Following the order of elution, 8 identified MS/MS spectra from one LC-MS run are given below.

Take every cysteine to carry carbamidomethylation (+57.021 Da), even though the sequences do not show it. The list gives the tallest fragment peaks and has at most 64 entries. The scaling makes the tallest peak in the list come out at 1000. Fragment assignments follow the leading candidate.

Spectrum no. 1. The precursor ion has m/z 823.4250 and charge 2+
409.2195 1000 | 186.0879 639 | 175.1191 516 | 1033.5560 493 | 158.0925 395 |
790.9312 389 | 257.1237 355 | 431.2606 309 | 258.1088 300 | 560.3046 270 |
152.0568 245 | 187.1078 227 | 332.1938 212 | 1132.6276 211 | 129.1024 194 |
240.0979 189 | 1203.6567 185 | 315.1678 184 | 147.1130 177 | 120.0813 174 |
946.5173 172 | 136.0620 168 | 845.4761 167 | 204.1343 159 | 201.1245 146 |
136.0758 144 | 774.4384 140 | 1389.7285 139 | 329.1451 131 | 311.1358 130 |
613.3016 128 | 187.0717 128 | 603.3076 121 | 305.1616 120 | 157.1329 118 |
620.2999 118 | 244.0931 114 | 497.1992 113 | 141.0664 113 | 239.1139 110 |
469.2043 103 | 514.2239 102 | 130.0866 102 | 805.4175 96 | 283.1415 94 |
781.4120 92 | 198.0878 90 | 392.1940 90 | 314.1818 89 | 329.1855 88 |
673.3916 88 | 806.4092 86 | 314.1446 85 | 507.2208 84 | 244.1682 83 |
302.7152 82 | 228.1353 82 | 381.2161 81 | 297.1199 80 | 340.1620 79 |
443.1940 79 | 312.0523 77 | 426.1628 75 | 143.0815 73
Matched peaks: y1-H2O 129.1024 | y1-NH3 130.0866 | int AA 143.0815 | y1 147.1130 | a2 158.0925 | b2 186.0879 | int GE 187.0717 | y2-NH3 187.1078 | y2 204.1343 | int VQ 228.1353 | b3-H2O 239.1139 | b3-NH3 240.0979 | b3 257.1237 | int AGE 258.1088 | b4-NH3 297.1199 | b4 314.1446 | y3-H2O 314.1818 | y3-NH3 315.1678 | int AAGE 329.1451 | y3 332.1938 | b5-NH3 426.1628 | y4 431.2606 | b5 443.1940 | b6-NH3 497.1992 | b6 514.2239 | y5 560.3046 | b7 613.3016 | y6 673.3916 | y7 774.4384 | y8 845.4761 | y9 946.5173 | y10 1033.5560 | y11 1132.6276 | y12 1203.6567 | y14 1389.7285
Best candidate: NAAGEAVSTATIEVQGK [0.99]

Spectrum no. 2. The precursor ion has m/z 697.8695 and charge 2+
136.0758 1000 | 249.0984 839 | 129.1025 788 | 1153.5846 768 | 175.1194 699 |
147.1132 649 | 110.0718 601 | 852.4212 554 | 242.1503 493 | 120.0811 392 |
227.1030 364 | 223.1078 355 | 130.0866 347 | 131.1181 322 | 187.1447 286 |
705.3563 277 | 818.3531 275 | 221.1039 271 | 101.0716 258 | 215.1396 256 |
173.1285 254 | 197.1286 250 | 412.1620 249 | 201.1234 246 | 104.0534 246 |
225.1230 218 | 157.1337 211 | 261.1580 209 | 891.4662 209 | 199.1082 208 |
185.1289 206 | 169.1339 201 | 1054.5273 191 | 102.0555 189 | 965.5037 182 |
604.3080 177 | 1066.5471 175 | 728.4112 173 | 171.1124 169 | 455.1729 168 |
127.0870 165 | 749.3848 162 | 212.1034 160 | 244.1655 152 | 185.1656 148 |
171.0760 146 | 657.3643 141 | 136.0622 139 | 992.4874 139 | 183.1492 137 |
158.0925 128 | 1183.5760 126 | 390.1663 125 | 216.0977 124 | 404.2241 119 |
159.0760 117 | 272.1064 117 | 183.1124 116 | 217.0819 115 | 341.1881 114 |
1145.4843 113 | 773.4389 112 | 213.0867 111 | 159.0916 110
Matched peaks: immonium Q 101.0716 | immonium E 102.0555 | immonium F 120.0811 | y1-NH3 158.0925 | y1 175.1194 | b2-NH3 225.1230 | b2 242.1503 | y3 404.2241 | y5 604.3080 | y6 705.3563 | y7 852.4212 | y8 965.5037 | y9 1066.5471 | y10 1153.5846
Best candidate: IQSTLFTAETQR [0.99]

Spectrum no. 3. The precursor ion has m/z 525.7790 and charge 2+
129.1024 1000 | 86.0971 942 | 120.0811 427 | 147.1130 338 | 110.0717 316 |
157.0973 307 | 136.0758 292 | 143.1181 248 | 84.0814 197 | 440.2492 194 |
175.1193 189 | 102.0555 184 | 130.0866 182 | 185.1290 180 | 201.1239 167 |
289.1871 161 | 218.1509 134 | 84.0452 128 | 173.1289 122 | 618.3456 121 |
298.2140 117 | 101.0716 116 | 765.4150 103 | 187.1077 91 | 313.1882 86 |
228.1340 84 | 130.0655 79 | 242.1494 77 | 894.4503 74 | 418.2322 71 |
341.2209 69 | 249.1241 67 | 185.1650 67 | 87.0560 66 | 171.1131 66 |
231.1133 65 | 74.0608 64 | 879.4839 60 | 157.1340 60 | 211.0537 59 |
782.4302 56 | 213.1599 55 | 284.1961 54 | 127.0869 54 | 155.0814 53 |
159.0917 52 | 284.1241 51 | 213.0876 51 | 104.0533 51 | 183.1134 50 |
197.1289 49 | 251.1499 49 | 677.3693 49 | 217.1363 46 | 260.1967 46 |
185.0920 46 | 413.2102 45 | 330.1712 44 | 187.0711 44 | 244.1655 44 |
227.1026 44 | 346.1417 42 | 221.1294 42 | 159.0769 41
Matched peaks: immonium E-H2O 84.0452 | immonium K-NH3 84.0814 | immonium L/I 86.0971 | immonium E 102.0555 | immonium F 120.0811 | a2 129.1024 | y1-NH3 130.0866 | y1 147.1130 | b2 157.0973 | y2-NH3 201.1239 | y2 218.1509 | y3 289.1871 | y4 418.2322 | y6 618.3456 | y7 765.4150 | y8 894.4503
Best candidate: GVEFSLEAAK [0.99]

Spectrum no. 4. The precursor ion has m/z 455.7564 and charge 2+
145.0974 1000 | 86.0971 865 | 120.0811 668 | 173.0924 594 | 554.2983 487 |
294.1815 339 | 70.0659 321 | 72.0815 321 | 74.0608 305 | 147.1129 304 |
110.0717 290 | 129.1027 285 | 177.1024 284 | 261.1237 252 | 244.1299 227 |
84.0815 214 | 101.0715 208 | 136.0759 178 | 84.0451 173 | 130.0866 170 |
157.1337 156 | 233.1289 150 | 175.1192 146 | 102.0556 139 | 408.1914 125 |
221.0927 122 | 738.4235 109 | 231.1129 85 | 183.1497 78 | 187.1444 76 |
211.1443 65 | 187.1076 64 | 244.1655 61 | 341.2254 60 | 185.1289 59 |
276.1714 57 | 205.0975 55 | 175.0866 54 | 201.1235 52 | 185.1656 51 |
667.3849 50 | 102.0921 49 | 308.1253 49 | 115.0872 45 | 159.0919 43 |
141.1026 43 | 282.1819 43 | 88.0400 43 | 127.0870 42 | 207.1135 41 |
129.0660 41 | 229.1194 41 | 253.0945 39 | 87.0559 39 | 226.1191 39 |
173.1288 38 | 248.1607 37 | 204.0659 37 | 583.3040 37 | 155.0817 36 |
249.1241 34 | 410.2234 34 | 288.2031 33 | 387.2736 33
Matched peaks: immonium P 70.0659 | a1 74.0608 | immonium K-NH3 84.0815 | immonium L/I 86.0971 | immonium F 120.0811 | y1-H2O 129.1027 | y1-NH3 130.0866 | immonium Y 136.0759 | a2 145.0974 | y1 147.1129 | b2-H2O 155.0817 | int AL-CO 157.1337 | b2 173.0924 | int LP-CO 183.1497 | int AL 185.1289 | int LP 211.1443 | b3-H2O 226.1191 | int PY-CO 233.1289 | b3 244.1299 | int PY 261.1237 | y2-H2O 276.1714 | int ALP 282.1819 | y2 294.1815 | int PYF 408.1914 | y4 554.2983 | y5 667.3849 | y6 738.4235
Best candidate: TAALPYFK [0.99]

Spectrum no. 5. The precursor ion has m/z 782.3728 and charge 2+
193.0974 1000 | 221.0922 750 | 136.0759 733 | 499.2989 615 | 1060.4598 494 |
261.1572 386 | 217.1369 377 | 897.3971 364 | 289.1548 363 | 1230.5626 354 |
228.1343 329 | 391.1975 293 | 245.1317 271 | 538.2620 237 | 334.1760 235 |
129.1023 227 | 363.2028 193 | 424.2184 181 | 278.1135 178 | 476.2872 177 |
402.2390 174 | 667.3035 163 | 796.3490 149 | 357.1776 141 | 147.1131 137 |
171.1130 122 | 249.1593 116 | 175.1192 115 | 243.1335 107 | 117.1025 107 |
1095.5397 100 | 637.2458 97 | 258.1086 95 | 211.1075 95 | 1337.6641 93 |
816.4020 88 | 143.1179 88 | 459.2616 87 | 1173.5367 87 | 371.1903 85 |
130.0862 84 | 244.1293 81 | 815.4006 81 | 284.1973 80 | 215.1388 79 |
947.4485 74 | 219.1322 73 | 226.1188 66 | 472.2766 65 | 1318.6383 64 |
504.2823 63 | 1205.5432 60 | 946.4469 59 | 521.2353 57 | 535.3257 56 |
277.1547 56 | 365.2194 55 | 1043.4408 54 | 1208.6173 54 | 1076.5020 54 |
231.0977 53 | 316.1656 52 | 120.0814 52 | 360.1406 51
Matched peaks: y1-H2O 129.1023 | y1-NH3 130.0862 | immonium Y 136.0759 | int LG-CO 143.1179 | y1 147.1131 | int LG 171.1130 | a2 193.0974 | b2 221.0922 | int TE 231.0977 | y2-NH3 244.1293 | int YL-CO 249.1593 | y2 261.1572 | int YL 277.1547 | int NY 278.1135 | int LGL 284.1973 | b3-H2O 316.1656 | b3 334.1760 | int TEE 360.1406 | a4 363.2028 | b4 391.1975 | y3 424.2184 | a5 476.2872 | b5 504.2823 | y4-NH3 521.2353 | y4 538.2620 | y5 667.3035 | y6 796.3490 | y7 897.3971 | y8-NH3 1043.4408 | y8 1060.4598 | y9 1173.5367 | y10 1230.5626
Best candidate: GYLGLYTEENYNK [0.99]

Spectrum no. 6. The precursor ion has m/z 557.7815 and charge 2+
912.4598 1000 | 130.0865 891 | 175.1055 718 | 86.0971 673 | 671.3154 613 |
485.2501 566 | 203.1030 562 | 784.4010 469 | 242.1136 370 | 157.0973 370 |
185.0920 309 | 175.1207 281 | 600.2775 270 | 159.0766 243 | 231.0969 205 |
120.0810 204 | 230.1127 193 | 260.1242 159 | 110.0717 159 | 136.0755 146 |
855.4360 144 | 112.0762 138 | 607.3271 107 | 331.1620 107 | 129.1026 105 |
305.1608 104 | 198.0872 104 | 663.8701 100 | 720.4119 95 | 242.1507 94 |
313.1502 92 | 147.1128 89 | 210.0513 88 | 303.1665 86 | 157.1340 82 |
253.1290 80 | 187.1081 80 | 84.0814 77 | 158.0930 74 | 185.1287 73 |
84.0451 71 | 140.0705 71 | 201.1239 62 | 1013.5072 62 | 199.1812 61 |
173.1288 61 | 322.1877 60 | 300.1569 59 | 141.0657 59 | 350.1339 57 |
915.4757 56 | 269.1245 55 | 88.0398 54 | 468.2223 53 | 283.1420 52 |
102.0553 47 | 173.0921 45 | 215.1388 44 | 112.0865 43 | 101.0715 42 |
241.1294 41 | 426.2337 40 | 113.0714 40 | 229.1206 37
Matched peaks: immonium L/I 86.0971 | immonium D 88.0398 | immonium R-NH3 112.0865 | immonium F 120.0810 | immonium Y 136.0755 | int TG-H2O 141.0657 | int AL-CO 157.1340 | y1-NH3 158.0930 | int TG 159.0766 | a2 175.1055 | y1 175.1207 | b2-H2O 185.0920 | int AL 185.1287 | b2 203.1030 | int TGA 230.1127 | b3-H2O 242.1136 | int GAL 242.1507 | b3 260.1242 | int LAD 300.1569 | a4 303.1665 | y2-NH3 305.1608 | b4-H2O 313.1502 | y2 322.1877 | b4 331.1620 | int ADY 350.1339 | b5-H2O 426.2337 | y3-NH3 468.2223 | y3 485.2501 | y4 600.2775 | y5 671.3154 | y6 784.4010 | y7 855.4360 | y8 912.4598 | y9 1013.5072
Best candidate: TTGALADYFR [0.99]

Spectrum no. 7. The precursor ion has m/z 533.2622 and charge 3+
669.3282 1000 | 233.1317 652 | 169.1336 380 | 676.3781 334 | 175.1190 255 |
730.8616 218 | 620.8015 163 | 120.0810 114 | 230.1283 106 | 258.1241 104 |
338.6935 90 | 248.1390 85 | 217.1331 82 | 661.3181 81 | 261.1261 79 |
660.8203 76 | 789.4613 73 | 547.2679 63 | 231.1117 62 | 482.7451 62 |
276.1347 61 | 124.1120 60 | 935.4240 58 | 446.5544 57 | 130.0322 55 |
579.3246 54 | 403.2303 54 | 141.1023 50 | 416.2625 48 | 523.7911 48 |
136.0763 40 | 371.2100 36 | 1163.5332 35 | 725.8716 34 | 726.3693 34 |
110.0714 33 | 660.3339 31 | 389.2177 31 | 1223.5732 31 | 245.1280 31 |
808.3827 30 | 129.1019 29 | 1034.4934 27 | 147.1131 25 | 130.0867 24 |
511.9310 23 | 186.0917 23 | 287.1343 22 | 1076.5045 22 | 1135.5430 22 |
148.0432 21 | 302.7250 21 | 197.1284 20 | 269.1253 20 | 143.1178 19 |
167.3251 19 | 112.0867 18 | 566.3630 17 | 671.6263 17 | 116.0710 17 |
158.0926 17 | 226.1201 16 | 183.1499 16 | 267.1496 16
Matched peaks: immonium R-NH3 112.0867 | immonium F 120.0810 | y1-NH3 158.0926 | y1 175.1190 | b2-CH4SO 197.1284 | int PF-CO 217.1331 | a2 233.1317 | int PF 245.1280 | y4-NH3^2 258.1241 | b2 261.1261 | y2-NH3 287.1343 | y3 403.2303 | y10^3 446.5544 | y7^2 482.7451 | prec-CH4SO^3 511.9310 | y8^2 547.2679 | y9^2 620.8015 | y10-NH3^2 660.8203 | y5 661.3181 | y10^2 669.3282 | y11^2 725.8716 | y11^2 iso1 726.3693 | y6 808.3827 | y8-NH3 1076.5045 | y9-NH3 1223.5732
Best candidate: M[+15.9949]LPFERFEEVER [0.99]

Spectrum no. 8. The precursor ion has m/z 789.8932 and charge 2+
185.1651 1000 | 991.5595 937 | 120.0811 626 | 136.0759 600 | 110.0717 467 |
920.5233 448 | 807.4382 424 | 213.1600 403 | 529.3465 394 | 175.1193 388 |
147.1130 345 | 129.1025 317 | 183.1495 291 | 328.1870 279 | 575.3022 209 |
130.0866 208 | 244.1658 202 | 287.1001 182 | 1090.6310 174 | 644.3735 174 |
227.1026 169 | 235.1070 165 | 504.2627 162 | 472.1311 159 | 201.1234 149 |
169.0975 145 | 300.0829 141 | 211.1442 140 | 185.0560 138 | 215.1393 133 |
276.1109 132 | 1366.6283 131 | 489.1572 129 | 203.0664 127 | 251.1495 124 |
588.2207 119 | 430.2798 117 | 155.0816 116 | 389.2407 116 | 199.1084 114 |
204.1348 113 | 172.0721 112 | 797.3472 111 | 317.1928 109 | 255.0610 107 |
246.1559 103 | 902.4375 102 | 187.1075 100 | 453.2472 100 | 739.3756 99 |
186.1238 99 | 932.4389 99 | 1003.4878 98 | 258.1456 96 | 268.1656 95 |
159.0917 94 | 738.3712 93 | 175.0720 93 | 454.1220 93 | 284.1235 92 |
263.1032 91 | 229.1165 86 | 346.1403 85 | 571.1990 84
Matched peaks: immonium Y 136.0759 | a2 175.0720 | y1 175.1193 | b2-H2O 185.0560 | b2 203.0664 | y2 246.1559 | int DGN 287.1001 | b3-H2O 300.0829 | y3 317.1928 | int DVL 328.1870 | y4 430.2798 | b5-NH3 472.1311 | b5 489.1572 | y5 529.3465 | b6-NH3 571.1990 | b6 588.2207 | y6 644.3735 | y7 807.4382 | y8 920.5233 | y9 991.5595 | y10 1090.6310
Best candidate: DSDGNVALYDVLAAR [0.99]

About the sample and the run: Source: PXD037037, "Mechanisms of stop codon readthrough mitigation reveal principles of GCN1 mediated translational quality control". Species in the dataset: Caenorhabditis elegans and Homo sapiens. Protease for the digest: trypsin. MS2 spectra: HCD, acquired on Q Exactive HF.